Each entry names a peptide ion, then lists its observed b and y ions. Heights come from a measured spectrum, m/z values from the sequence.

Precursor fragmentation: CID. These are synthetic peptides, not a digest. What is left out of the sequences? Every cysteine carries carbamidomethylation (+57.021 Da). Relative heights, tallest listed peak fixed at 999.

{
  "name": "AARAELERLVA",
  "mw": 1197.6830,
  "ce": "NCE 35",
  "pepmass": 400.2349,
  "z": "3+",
  "mz": [189.12, 250.13, 306.68, 350.72, 371.20, 449.25, 458.31, 499.26, 505.79, 528.81, 555.32, 564.33, 587.35, 612.35, 700.44],
  "intensity": [20, 20, 70, 70, 340, 60, 50, 50, 470, 60, 999, 40, 90, 20, 20],
  "annotation": ["y2", "b5++", "b6++", "y6++", "b7++", "b8++", "y4", "b5", "b9++", "y9++", "b10++", "y10++", "y5", "b6", "y6"]
}

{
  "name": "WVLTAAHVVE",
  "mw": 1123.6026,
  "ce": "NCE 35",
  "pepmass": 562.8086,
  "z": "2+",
  "mz": [247.13, 286.15, 346.20, 390.21, 399.24, 420.23, 439.75, 483.26, 489.28, 500.29, 554.29, 571.32, 625.33, 642.36, 726.38, 779.42, 839.46, 878.49, 938.53, 977.56],
  "intensity": [60, 330, 10, 10, 100, 20, 200, 80, 430, 50, 200, 20, 110, 40, 300, 40, 999, 200, 30, 360],
  "annotation": ["y2", "b2", "y3", "b7++", "b3", "y8++", "b8++", "y4", "b9++", "b4", "y5", "b5", "y6", "b6", "y7", "b7", "y8", "b8", "y9", "b9"]
}

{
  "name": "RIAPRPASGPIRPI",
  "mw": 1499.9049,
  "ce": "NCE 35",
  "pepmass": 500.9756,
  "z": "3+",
  "mz": [229.15, 270.19, 297.70, 326.71, 341.23, 370.23, 381.74, 385.26, 405.75, 425.26, 438.28, 453.77, 454.27, 558.84, 580.85, 594.38, 595.39, 616.37, 636.89, 652.41, 672.91, 685.41, 739.45, 810.48, 907.54],
  "intensity": [170, 30, 450, 20, 160, 50, 40, 70, 10, 999, 50, 230, 140, 320, 120, 30, 160, 430, 160, 160, 539, 50, 180, 40, 270],
  "annotation": ["y2", "b2", "b5++", "y6++", "b3", "y7++", "b7++", "y3", "y8++", "b8++", "b4", "b9++", "y9++", "b11++", "y11++", "b5", "y5", "y12++", "b12++", "y6", "y13++", "b13++", "y7", "y8", "y9"]
}

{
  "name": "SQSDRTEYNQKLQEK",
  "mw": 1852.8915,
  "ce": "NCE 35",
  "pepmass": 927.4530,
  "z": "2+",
  "mz": [404.21, 517.30, 541.23, 574.26, 605.26, 645.39, 669.31, 675.31, 718.88, 725.85, 773.45, 776.39, 789.88, 804.35, 819.91, 854.40, 883.94, 887.49, 967.41, 1050.56, 1081.45, 1179.60, 1209.51, 1280.65, 1337.61, 1450.69, 1578.75, 1638.81],
  "intensity": [133, 466, 33, 83, 33, 166, 83, 117, 999, 366, 133, 183, 599, 616, 200, 866, 50, 183, 450, 350, 483, 33, 716, 83, 849, 716, 100, 33],
  "annotation": ["y3", "y4", "b9++", "b5", "b10++", "y5", "b11++", "b6", "y11++", "b12++", "y6", "y12++", "b13++", "b7", "y13++", "b14++", "y14++", "y7", "b8", "y8", "b9", "y9", "b10", "y10", "b11", "b12", "b13", "y13"]
}

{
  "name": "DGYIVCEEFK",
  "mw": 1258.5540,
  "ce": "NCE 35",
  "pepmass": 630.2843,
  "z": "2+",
  "mz": [294.18, 336.12, 356.65, 406.19, 423.22, 449.20, 462.73, 544.26, 548.27, 552.27, 572.77, 708.30, 712.30, 811.37, 837.34, 924.45, 966.39, 1087.51, 1113.46],
  "intensity": [60, 250, 10, 10, 40, 280, 30, 140, 260, 270, 110, 60, 619, 999, 40, 350, 70, 20, 90],
  "annotation": ["y2", "b3", "y5++", "y6++", "y3", "b4", "y7++", "y8++", "b5", "y4", "y9++", "b6", "y5", "y6", "b7", "y7", "b8", "y8", "b9"]
}